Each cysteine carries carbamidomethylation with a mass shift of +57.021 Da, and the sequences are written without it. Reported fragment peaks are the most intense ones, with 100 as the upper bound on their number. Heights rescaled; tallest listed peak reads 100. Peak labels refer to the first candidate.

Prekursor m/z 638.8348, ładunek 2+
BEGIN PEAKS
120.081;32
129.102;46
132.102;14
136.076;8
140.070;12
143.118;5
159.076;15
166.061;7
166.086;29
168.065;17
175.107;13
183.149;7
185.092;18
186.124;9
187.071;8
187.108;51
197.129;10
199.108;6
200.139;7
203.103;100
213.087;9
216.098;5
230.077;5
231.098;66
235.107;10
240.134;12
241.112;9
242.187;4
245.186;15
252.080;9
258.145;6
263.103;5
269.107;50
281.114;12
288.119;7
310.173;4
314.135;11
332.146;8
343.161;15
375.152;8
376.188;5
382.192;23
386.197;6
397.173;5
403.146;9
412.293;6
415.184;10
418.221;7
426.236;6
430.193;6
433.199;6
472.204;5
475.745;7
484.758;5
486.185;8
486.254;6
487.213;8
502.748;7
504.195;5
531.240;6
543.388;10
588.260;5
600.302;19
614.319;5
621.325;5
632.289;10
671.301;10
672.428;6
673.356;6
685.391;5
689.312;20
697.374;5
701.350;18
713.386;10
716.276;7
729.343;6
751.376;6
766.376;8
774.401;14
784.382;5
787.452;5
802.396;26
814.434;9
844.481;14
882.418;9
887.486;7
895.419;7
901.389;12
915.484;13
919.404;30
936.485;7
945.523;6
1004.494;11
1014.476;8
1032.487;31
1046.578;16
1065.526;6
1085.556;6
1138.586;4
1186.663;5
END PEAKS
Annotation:
  132.10 y(1)+ +L
  245.19 y(2)+ +I
  543.39 y(5)+ +KGI
  672.43 y(6)+ +E
  787.45 y(7)+ +D
  844.48 y(8)+ +G
  945.52 y(9)+ +T
  1046.58 y(10)+ +T
  231.10 b(2)+ +TE
  332.15 b(3)+ +T
  433.20 b(4)+ +T
  919.40 b(9)+
  1032.49 b(10)+ +I
  213.09 b(2)-H2O+
  314.14 b(3)-H2O+
  415.18 b(4)-H2O+
  472.20 b(5)-H2O+
  716.28 b(7)-H2O+
  901.39 b(9)-H2O+
  1014.48 b(10)-H2O+
  203.10 a(2)+
  1004.49 a(10)+
  375.15 int(TTGD)
  403.15 int(TGDE)
  412.29 int(KGII)
  430.19 int(GDEK)
Match: TETTGDEKGIIL
Chance of being right: 99%
Also possible: nothing close
Formula: C54H93N13O22
Calculated monoisotopic mass: 1275.6558 Da
Error: -0.6 ppm
Share of listed intensity explained: 34%
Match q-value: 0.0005
Source protein: Elongation factor G, mitochondrial (gfm-1, Q9XV52)
Location: 329-340
Protein's organism: Caenorhabditis elegans
Measured neutral mass: 1275.655 Da
Termini: one end was not made by the enzyme

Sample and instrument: The origin of the sample is Caenorhabditis elegans. Sample conditions: strain: syp-4::ha(ie29); gfp::cosa-1(meIs8); genotype: HA-tagged SYP-4, GFP-tagged COSA-1; material: meiotic nuclei from germline; time: young adult (48 hours after L1); medium: peptone-enriched nematode growth medium with E. coli OP50; treatment: bait: anti-HA antibody (SYP-4::HA); extract: anti-HA immunoprecipitation, in-gel digestion. The peptides come from proteins digested with chymotrypsin.